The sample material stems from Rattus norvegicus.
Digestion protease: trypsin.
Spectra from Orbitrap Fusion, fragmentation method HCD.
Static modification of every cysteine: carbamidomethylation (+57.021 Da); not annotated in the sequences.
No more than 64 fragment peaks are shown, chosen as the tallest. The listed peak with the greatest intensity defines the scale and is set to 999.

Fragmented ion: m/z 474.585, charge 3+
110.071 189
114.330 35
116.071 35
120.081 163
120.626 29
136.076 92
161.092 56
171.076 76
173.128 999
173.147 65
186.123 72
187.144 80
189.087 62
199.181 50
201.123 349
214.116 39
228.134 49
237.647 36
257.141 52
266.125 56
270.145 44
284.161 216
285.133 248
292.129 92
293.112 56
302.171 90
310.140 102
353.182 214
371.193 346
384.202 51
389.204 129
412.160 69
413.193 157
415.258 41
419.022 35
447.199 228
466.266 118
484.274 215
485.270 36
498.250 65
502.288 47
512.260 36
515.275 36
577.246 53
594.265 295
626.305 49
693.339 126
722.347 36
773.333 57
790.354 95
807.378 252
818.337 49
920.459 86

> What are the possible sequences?
SISTIINVFHQY - 99%

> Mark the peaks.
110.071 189 imm(H)
114.330 35 unknown
116.071 35 unknown
120.081 163 imm(F)
120.626 29 unknown
136.076 92 imm(Y)
161.092 56 int ST-CO
171.076 76 int ST-H2O
173.128 999 a2
173.147 65 unknown
186.123 72 unknown
187.144 80 unknown
189.087 62 int ST
199.181 50 unknown
201.123 349 b2
214.116 39 unknown
228.134 49 int IN
237.647 36 unknown
257.141 52 int FH-CO
266.125 56 int HQ
270.145 44 b3-H2O
284.161 216 int IST-H2O
285.133 248 int FH
292.129 92 y2-H2O
293.112 56 y2-NH3
302.171 90 int IST
310.140 102 y2
353.182 214 unknown
371.193 346 b4-H2O
384.202 51 int VFH
389.204 129 b4
412.160 69 unknown
413.193 157 int FHQ
415.258 41 int ISTI
419.022 35 unknown
447.199 228 y3
466.266 118 unknown
484.274 215 b5-H2O
485.270 36 unknown
498.250 65 unknown
502.288 47 b5
512.260 36 int VFHQ
515.275 36 unknown
577.246 53 y4-NH3
594.265 295 y4
626.305 49 unknown
693.339 126 y5
722.347 36 unknown
773.333 57 unknown
790.354 95 y6-NH3
807.378 252 y6
818.337 49 unknown
920.459 86 y7

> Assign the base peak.
m/z 173.128 is assigned as a2, that is, the first 2 residues (SI), charge 1+, minus CO.

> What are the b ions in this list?
b2, b4 and b5.

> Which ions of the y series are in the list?
y2, y3, y4, y5, y6 and y7.